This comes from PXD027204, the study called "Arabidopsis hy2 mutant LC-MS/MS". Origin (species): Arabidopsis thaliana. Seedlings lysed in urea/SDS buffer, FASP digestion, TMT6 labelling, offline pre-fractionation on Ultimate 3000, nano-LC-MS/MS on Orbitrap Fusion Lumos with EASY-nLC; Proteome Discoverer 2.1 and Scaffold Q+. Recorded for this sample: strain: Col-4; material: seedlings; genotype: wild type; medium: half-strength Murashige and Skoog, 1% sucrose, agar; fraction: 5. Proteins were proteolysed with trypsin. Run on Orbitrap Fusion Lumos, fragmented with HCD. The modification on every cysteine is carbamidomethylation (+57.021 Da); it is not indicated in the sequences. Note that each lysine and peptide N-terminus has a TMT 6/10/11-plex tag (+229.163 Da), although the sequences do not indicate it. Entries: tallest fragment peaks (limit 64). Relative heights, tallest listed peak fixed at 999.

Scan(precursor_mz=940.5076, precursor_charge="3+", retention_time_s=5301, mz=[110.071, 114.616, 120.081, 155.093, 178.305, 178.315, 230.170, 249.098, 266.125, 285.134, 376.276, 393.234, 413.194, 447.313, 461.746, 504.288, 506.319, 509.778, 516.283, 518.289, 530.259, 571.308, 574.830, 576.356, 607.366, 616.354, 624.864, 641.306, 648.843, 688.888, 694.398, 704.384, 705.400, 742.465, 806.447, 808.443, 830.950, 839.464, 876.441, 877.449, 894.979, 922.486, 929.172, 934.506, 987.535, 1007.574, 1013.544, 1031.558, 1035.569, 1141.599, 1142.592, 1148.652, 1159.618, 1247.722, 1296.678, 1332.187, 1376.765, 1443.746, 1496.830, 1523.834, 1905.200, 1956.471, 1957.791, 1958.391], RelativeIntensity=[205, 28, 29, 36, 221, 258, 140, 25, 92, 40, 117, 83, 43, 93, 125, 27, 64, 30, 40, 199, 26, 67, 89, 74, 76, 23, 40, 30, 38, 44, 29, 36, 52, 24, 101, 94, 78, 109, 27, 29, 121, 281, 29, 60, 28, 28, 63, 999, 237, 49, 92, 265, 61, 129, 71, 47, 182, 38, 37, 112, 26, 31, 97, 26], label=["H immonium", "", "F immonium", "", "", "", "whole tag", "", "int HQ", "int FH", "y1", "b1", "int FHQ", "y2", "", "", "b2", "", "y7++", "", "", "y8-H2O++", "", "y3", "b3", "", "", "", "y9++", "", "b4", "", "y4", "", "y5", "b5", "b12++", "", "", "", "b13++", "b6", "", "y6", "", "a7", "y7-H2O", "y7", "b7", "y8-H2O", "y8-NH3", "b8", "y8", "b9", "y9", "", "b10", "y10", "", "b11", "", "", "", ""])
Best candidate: YLTSNNLLVEFHQPQTEEAK
Confidence: 99%
Other possibilities: none
Mass error: +3.6 ppm | Bond coverage: 19 of 19 | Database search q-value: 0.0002 | Residues the ladder does not order: none